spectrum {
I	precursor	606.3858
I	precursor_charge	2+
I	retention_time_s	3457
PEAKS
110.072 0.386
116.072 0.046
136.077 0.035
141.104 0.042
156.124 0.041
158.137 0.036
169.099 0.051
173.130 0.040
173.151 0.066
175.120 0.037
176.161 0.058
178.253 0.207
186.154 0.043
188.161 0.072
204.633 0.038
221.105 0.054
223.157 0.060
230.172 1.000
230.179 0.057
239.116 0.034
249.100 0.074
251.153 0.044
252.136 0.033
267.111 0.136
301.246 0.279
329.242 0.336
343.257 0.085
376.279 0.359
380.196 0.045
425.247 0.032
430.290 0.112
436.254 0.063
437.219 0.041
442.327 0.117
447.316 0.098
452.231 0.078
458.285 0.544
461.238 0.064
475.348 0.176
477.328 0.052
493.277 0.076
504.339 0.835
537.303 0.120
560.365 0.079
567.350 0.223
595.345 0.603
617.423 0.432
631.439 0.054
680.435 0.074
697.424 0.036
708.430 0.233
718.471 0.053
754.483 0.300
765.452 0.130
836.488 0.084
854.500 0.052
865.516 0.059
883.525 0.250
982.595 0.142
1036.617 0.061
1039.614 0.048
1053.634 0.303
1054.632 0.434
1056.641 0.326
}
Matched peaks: tag ion = 230.17; y3 = 504.34; b3 = 595.35; b2 = 458.29; y4 = 617.42; imm. H = 110.07; y1 = 376.28; b1 = 329.24; y5 = 754.48; a1 = 301.25; y6 = 883.53; b4 = 708.43; a3 = 567.35; internal EH = 267.11; b5 = 765.45; a2 = 430.29; y2 = 447.32; b6 = 836.49; a4 = 680.44; internal EH-H2O = 249.10; internal HI-CO = 223.16; y6-H2O = 865.52; internal EHI = 380.20; internal HI = 251.15; internal EHIG = 437.22; internal EH-CO = 239.12
Proposed sequence: [+229.1629]-VEHIGAK[+229.1629] - 99%
Mods: a TMT 6/10/11-plex tag on the N-terminus and a TMT 6/10/11-plex tag on K7; Explained intensity: 67%; Bond coverage: 6 of 6; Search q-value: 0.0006; Protein match: CRISPR-associated endoribonuclease Cas2 (cas2, B8FSL2)

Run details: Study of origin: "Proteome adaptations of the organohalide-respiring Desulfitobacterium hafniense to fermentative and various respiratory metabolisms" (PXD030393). Sample source (organism): Desulfitobacterium hafniense DCB-2. Experimental condition: strain: DCB-2; material: cells; extract: OFF-Gel peptide fraction; fraction: 09. Enzyme used for proteolysis: trypsin. Spectra from Orbitrap Fusion Lumos, fragmentation method HCD.